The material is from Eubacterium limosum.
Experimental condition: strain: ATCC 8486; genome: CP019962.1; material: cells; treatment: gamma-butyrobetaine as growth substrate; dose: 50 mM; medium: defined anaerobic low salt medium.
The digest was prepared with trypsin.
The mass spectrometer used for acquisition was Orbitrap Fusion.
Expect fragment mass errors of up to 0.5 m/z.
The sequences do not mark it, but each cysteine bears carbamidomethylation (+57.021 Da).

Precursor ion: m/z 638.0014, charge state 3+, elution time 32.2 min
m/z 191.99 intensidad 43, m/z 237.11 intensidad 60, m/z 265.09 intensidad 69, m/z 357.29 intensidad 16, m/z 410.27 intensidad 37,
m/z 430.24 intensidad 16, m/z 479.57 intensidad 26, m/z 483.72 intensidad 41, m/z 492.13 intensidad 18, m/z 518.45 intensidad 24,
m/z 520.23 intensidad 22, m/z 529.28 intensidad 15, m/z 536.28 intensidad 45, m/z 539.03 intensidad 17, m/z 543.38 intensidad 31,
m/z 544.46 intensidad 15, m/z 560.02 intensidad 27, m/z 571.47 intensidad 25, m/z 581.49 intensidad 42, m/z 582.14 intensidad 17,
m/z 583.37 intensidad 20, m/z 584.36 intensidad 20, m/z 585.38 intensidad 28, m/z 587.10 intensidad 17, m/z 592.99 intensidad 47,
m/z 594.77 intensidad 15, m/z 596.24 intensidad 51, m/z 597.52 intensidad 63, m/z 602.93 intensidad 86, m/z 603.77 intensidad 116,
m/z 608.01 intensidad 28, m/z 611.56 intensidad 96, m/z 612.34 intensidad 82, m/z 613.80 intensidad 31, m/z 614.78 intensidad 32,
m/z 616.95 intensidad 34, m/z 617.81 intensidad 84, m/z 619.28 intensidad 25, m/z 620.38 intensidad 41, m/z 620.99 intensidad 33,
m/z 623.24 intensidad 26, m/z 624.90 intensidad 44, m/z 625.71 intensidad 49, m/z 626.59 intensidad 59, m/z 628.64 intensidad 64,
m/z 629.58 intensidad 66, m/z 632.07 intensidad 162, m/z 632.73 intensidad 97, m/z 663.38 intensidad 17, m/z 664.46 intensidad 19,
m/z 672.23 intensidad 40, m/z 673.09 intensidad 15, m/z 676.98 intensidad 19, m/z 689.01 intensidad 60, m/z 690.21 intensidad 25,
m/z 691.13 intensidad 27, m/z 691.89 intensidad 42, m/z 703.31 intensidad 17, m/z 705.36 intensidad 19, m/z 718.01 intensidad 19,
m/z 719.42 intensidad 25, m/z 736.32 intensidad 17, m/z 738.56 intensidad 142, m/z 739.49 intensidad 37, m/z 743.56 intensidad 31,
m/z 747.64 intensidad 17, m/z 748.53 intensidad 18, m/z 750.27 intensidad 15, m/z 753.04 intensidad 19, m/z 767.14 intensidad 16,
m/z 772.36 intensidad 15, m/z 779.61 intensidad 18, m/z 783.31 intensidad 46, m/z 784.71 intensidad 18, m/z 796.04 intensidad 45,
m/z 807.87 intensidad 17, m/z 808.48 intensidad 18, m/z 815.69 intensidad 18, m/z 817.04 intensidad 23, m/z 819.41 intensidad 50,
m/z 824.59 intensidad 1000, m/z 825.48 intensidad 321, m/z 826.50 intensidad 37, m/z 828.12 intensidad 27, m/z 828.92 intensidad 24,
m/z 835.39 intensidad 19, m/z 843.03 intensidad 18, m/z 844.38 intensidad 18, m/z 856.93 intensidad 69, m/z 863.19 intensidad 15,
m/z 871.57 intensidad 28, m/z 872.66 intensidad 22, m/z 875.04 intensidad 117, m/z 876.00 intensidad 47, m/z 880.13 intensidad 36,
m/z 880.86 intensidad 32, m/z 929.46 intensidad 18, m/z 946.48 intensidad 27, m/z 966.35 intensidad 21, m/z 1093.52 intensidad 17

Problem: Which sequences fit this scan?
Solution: YTGDVKPGQFFEVSLPK
ID confidence: 99%
Close rivals: none close

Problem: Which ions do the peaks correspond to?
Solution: 237.11 (a_2) | 265.09 (b_2) | 483.72 (y_8²⁺) | 536.28 (b_5) | 543.38 (y_5) | 544.46 (y_5 isotope) | 620.99 (b_11²⁺) | 624.90 (y_11²⁺) | 632.07 (p-H2O³⁺) | 689.01 (y_12²⁺) | 738.56 (y_13²⁺) | 796.04 (y_14²⁺) | 819.41 (y_7) | 824.59 (y_15²⁺) | 946.48 (b_9)

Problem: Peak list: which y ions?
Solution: y5, y7, y8, y11, y12, y13, y14 and y15.

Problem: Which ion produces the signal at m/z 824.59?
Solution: m/z 824.59 is y_15²⁺: the last 15 residues (GDVKPGQFFEVSLPK), charge 2+.